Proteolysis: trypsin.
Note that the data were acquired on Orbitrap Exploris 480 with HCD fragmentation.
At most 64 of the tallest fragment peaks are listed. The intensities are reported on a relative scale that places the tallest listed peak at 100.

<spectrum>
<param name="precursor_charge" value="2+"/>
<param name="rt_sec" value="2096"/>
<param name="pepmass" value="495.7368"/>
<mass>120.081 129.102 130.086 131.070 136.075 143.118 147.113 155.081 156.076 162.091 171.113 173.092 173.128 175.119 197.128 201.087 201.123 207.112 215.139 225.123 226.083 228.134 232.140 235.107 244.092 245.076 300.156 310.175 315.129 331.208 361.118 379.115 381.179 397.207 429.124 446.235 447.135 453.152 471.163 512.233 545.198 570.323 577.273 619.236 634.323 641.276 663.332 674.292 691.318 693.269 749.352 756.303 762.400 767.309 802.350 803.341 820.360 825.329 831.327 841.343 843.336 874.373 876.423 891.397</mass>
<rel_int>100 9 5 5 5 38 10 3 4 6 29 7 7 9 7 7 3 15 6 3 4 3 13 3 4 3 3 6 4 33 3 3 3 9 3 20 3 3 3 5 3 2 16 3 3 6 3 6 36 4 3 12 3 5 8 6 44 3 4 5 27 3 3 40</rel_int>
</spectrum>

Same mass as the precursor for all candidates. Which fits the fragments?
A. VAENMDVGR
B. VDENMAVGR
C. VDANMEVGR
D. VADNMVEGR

A: VAENMDVGR. Ion matches (b and y): 10 for A, 4 for B, 4 for C and 5 for D.

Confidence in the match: near certain, 99%
Fragment matches:
143.118 a2
171.113 b2
173.092 internal AE-CO
175.119 y1
201.087 internal AE
226.083 internal EN-H2O
232.140 y2
244.092 internal EN
300.156 b3
315.129 internal AEN
331.208 y3
361.118 internal NMD
446.235 y4
577.273 y5
674.292 y6-NH3
691.318 y6
802.350 y7-H2O
803.341 y7-NH3
820.360 y7
874.373 y8-NH3
891.397 y8
Probably co-isolated: FSDEDSYK/2 at m/z 495.70, with y1 147.113, b2 235.107, y2 310.175, y3 397.207, y4 512.233, y5 641.276, y6 756.303, y7 843.336